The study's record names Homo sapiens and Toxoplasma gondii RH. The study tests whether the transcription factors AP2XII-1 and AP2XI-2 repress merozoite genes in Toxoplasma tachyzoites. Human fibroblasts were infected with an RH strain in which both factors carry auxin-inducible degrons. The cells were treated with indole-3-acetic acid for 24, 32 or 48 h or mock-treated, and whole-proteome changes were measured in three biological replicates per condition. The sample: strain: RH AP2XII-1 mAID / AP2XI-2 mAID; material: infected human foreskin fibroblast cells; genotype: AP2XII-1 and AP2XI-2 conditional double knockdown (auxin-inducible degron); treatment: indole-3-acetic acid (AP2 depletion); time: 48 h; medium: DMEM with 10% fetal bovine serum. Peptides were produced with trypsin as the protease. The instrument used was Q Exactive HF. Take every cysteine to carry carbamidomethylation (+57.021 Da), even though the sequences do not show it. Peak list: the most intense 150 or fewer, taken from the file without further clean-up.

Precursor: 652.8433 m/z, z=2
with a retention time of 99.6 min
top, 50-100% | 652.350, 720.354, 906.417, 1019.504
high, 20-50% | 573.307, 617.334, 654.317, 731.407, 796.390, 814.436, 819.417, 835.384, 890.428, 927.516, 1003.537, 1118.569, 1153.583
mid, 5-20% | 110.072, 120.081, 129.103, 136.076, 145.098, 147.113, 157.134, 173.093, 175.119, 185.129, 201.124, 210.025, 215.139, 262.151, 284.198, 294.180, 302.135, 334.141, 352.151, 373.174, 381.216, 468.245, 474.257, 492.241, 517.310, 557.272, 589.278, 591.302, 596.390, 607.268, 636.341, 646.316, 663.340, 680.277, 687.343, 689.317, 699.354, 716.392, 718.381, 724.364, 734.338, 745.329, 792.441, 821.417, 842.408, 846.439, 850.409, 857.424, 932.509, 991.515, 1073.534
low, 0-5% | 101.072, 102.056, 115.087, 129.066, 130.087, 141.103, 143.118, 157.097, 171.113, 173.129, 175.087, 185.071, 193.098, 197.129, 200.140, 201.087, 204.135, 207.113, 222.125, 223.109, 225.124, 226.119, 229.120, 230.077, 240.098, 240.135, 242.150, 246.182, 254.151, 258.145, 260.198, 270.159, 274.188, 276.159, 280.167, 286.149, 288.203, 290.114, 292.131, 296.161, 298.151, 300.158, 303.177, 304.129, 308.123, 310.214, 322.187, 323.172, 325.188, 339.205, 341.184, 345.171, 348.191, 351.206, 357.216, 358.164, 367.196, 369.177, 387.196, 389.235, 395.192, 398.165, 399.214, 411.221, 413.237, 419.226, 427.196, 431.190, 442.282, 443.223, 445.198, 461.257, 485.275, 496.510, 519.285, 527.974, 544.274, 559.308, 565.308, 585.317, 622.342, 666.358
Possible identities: {"TAEAIVEW(+15.99)IEK": 0.90}
Modifications: oxidation on W8
Theoretical neutral mass: 1303.6660 Da
Precursor mass error: +4.6 ppm
Intensity explained: 21%
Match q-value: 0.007
Protein: Protein disulfide-isomerase (BN1205_009420, A0A0F7UU04)
Residues: 121-131
Taxon: Toxoplasma gondii
Precursor neutral mass: 1303.672 Da
Order not fixed by the main ion series: T1-A2
Annotated peaks: imm(E) = 102.056; y1-H2O = 129.103; y1-NH3 = 130.087; a2 = 145.098; y1 = 147.113; b2 = 173.093; y2-H2O = 258.145; y2 = 276.159; int(AIV) = 284.198; b3 = 302.135; b4 = 373.174; y3 = 389.235; int(EAIV) = 413.237; int(VEW(+15.99)) = 431.190; b5-H2O = 468.245; int(IVEW(+15.99)) = 544.274; y4-H2O = 573.307; b6 = 585.317; y4 = 591.302; y5 = 720.354; y6 = 819.417; y7 = 932.509; y8 = 1003.537